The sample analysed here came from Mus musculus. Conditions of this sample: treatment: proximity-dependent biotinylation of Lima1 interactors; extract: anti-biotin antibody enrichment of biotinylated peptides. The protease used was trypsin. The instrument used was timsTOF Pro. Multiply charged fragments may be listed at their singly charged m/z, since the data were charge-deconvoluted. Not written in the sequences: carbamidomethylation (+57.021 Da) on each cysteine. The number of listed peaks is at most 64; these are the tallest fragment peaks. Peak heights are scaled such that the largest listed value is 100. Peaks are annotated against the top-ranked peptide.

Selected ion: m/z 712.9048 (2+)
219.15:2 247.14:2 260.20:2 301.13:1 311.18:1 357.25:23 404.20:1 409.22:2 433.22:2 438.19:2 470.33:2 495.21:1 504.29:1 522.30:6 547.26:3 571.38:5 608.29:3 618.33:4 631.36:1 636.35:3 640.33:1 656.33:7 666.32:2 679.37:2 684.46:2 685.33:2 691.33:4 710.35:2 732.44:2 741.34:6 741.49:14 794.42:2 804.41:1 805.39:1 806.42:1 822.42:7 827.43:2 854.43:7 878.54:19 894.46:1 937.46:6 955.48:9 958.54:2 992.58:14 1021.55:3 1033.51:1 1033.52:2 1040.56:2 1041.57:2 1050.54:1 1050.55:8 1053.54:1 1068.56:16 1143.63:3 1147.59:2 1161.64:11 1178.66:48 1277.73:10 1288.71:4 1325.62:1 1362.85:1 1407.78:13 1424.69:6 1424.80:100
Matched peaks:
260.20,y2
357.25,y3
470.33,y4
571.38,y5
684.46,y6
741.49,y7
878.54,y8
992.58,y9
1178.66,y10
1277.73,y11
247.14,b2
433.22,b3
547.26,b4
741.34,b6
854.43,b7
955.48,b8
1068.56,b9
1161.64,y10-17
666.32,b5-18
937.46,b8-18
1050.55,b9-18
1147.59,b10-18
219.15,a2
1040.56,a9
1424.80,precursor
301.13,int. WN
409.22,int. HGIT
438.19,int. WNH
495.21,int. WNHG
1041.57,a9 isotope
ID: FVWNHGITLPLK, 99%
Molecular formula: C70H105N17O15
Monoisotopic mass: 1423.7976 Da
Precursor mass error: -1.8 ppm
Cleavages seen: 10 of 11
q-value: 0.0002